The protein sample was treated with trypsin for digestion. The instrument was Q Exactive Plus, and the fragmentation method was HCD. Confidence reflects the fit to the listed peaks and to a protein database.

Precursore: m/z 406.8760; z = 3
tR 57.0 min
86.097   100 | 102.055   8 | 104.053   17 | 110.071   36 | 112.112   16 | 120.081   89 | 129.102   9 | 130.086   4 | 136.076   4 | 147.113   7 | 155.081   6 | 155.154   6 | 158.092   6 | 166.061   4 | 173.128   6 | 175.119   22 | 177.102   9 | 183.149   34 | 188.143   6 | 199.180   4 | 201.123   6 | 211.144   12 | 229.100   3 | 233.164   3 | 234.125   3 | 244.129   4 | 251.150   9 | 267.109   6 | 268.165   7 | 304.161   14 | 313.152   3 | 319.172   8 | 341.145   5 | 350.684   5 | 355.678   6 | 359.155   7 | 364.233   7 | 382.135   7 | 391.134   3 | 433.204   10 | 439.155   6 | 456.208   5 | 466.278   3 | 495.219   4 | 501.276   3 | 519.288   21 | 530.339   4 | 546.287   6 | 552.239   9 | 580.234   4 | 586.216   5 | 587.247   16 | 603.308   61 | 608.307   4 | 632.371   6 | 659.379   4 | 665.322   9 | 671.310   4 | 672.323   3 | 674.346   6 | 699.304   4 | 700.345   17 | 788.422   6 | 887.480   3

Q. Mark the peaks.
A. y1 at 175.12, y3 at 319.17, y5 at 519.29, y6 at 632.37, b2 at 244.13, b3 at 359.16, b4 at 456.21, b5 at 587.25, y1-NH3 at 158.09, y5-H2O at 501.28, b3-H2O at 341.15, immonium L/I at 86.10, immonium M at 104.05

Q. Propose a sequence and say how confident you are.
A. KDDPMLLSSGR, probability 99%

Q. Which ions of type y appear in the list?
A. y1, y3, y5 and y6.

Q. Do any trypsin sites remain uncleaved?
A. missed=1; after K1.